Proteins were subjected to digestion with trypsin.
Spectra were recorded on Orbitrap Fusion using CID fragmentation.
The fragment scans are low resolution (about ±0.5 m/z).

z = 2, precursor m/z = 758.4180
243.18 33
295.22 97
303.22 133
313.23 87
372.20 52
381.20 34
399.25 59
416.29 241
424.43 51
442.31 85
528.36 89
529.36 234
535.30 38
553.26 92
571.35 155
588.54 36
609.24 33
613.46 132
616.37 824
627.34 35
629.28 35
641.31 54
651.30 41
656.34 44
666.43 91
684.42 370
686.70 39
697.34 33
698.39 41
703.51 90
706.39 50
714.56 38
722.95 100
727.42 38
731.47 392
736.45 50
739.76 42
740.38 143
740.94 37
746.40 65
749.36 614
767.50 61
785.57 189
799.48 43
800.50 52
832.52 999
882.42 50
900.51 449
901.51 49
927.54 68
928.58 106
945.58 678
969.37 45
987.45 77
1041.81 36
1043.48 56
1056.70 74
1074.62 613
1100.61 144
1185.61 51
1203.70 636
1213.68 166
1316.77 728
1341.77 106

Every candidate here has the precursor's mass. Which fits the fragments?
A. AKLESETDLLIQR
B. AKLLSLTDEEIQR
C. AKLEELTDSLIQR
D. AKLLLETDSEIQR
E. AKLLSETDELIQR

C, sequence AKLEELTDSLIQR.

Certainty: near certain, 99%
Assignments: y(2) at 303.22 | y(3) at 416.29 | y(4) at 529.36 | y(5) at 616.37 | y(6) at 731.47 | y(7) at 832.52 | y(8) at 945.58 | y(9) at 1074.62 | y(10) at 1203.70 | y(11) at 1316.77 | y(12)^2 at 722.95 | b(3) at 313.23 | b(4) at 442.31 | b(5) at 571.35 | b(6) at 684.42 | b(7) at 785.57 | b(8) at 900.51 | b(9) at 987.45 | b(10) at 1100.61 | b(11) at 1213.68 | b(12) at 1341.77 | y(3)-NH3 at 399.25 | y(8)-H2O at 927.54 | y(8)-NH3 at 928.58 | y(9)-H2O at 1056.70 | y(10)-H2O at 1185.61 | b(3)-H2O at 295.22 | b(4)-H2O at 424.43 | b(5)-H2O at 553.26 | b(6)-H2O at 666.43 | b(7)-H2O at 767.50 | b(8)-H2O at 882.42 | precursor-H2O^2 at 749.36 | b(8) 13C at 901.51